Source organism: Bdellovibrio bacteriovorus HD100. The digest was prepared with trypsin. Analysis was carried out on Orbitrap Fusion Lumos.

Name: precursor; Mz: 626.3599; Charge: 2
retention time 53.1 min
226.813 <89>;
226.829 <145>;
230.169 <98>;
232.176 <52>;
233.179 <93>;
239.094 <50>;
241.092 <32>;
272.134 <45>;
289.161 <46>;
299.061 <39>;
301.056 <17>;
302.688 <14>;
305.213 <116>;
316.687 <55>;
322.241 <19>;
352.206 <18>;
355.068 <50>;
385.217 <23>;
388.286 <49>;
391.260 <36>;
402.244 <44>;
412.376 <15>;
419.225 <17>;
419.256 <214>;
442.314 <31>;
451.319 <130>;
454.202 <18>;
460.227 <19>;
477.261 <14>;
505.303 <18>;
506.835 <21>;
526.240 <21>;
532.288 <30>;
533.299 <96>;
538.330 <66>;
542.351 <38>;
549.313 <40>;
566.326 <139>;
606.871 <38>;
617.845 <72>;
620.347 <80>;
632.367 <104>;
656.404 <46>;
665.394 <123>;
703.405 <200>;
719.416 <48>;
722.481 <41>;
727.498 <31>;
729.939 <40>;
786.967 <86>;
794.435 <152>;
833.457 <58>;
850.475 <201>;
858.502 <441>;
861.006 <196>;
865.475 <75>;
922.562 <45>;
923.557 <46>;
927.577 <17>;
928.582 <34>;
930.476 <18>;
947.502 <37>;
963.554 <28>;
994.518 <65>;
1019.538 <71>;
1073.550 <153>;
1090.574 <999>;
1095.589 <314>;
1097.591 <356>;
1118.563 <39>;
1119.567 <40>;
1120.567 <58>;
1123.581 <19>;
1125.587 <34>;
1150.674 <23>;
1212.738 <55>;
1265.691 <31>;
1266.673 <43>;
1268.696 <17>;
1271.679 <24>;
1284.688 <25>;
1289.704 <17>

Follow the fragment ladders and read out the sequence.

Precursor record: m/z 626.3599 | charge 2+ | neutral mass 1250.705 Da.

y series, C-terminal end first, starting from the mass of water plus a proton (19.018):
y 289.161: +270.143 = a gap that fits N + R (order open)
y 402.244: +113.083 = L/I
y 549.313: +147.069 = F
y 620.347: +71.034 = A
y 719.416: +99.069 = V
y 833.457: +114.041 = N
Taking the last y ion from MH+ leaves 418.26 = N with the terminal +304.21

Here is the b series, read from the N-terminus and starting from a proton (1.007):
b1 419.256: +418.249 = N with the terminal +304.21
b2 533.299: +114.043 = N
b3 632.367: +99.068 = V
b4 703.405: +71.038 = A
b5 850.475: +147.070 = F
b6 963.554: +113.079 = L/I
Between the last b ion and the whole peptide (MH+ - H2O): 270.15 = a gap that fits N + R (order open)

Combined: [TMTpro]-NNVAFL[270.143]. These steps give only the mass of each gap. Any L could be I.

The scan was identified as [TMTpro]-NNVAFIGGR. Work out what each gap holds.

GGR accounts for the 270.143 gap (calc. 270.144).
Its calculated mass is 1250.706 Da, and the precursor gives 1250.705.

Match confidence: high, 99%
Identified fragments: y3-NH3 (272.13), y3 (289.16), whole tag (305.21), y4-NH3 (385.22), a1 (391.26), y4 (402.24), b1 (419.26), a2 (505.30), y5-NH3 (532.29), b2 (533.30), y5 (549.31), parent-NH3++ (617.85), y6 (620.35), b3 (632.37), b4 (703.41), y7 (719.42), y8 (833.46), b5 (850.48), b6 (963.55)